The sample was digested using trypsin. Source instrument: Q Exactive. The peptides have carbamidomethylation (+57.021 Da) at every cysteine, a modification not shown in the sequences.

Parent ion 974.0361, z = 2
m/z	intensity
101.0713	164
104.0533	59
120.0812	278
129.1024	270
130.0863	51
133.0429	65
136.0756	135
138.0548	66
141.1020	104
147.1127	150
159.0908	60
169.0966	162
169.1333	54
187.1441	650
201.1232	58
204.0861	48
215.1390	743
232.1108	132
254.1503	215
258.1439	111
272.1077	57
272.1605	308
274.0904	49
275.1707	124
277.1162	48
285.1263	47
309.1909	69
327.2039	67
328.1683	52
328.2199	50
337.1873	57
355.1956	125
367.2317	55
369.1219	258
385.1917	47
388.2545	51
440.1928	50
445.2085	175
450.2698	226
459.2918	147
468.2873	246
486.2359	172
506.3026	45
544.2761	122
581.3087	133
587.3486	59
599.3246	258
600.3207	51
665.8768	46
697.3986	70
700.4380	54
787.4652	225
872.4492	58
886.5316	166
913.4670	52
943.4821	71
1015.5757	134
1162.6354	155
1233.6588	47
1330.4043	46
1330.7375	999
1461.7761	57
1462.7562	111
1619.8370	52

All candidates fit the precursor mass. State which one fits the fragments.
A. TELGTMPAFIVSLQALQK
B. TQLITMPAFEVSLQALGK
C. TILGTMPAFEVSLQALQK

Candidate C. The counts of b and y ions that match are 8 for A, 3 for B and 16 for C.

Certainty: very strong
Interpreted peaks: 101.0713 -> Imm-Q | 104.0533 -> Imm-M | 120.0812 -> Imm-F | 129.1024 -> y1-H2O | 130.0863 -> y1-NH3 | 141.1020 -> PA-CO internal | 147.1127 -> y1 | 169.0966 -> PA internal | 187.1441 -> a2 | 201.1232 -> SL internal | 215.1390 -> b2 | 254.1503 -> LGT-H2O internal | 258.1439 -> y2-NH3 | 272.1605 -> LGT internal | 275.1707 -> y2 | 277.1162 -> FE internal | 328.2199 -> b3 | 367.2317 -> b4-H2O | 388.2545 -> y3 | 445.2085 -> PAFE internal | 459.2918 -> y4 | 468.2873 -> b5-H2O | 544.2761 -> PAFEV internal | 587.3486 -> y5 | 599.3246 -> b6-H2O | 665.8768 -> y12²⁺ | 700.4380 -> y6 | 787.4652 -> y7 | 886.5316 -> y8 | 1015.5757 -> y9 | 1162.6354 -> y10 | 1330.7375 -> y12 | 1461.7761 -> y13 | 1619.8370 -> y15